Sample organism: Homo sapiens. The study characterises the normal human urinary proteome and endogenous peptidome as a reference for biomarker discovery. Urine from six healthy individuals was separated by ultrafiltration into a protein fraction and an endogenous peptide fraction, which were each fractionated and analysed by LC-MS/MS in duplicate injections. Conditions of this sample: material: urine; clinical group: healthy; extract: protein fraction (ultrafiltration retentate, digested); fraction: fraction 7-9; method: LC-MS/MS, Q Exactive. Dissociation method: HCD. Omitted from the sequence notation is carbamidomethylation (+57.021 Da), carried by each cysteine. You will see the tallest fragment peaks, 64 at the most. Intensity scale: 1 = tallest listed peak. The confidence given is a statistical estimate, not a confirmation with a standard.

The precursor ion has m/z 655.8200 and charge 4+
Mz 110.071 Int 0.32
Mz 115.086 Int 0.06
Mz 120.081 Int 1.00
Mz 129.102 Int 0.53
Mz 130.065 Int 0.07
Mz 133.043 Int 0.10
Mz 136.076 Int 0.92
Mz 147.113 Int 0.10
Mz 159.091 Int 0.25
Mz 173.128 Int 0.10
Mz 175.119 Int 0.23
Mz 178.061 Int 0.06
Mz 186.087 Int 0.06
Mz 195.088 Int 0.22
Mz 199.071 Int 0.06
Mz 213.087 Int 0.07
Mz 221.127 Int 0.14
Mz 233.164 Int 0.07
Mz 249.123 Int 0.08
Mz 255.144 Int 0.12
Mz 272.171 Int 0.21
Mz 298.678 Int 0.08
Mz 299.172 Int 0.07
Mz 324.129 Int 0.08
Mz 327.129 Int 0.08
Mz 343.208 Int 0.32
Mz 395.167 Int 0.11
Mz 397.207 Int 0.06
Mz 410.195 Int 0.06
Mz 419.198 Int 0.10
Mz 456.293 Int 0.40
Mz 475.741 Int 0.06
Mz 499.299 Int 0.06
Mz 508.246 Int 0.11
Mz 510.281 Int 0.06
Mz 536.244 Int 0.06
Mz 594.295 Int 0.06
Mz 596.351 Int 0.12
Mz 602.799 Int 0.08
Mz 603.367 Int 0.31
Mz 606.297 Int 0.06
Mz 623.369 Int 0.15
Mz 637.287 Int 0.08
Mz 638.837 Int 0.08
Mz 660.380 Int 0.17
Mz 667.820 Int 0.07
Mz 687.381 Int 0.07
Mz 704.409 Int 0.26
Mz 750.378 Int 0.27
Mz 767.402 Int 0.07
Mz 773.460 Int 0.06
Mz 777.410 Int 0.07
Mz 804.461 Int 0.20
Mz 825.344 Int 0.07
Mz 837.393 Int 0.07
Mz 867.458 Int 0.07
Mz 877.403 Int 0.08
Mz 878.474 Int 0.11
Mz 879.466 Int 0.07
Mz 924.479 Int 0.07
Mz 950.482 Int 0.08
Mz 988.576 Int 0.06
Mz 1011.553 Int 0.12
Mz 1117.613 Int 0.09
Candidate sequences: {"RYSETLKPDNFEESGYTFIAPR": 0.99}
Modifications: none; Molecular formula: C118H174N30O38; Precursor mass error: -3.7 ppm; Protein match: Voltage-dependent calcium channel subunit alpha-2/delta-1 (CACNA2D1, P54289); Organism: Homo sapiens; Stretches of unproven order: R1-E4, P8-N10, F11-S14
Ions assigned:
mz,ion
175.119,y1
272.171,y2
343.208,y3
456.293,y4
603.367,y5
704.409,y6
924.479,y8
536.244,b4
637.287,b5
750.378,b6
878.474,b7
602.799,b10^2+
877.403,b15^2+
255.144,y2-NH3
687.381,y6-NH3
594.295,b10-NH3^2+
667.820,b11-NH3^2+
508.246,a4
213.087,internal PD
221.127,internal TF-CO
249.123,internal TF
327.129,internal PDN
120.081,Imm-F
136.076,Imm-Y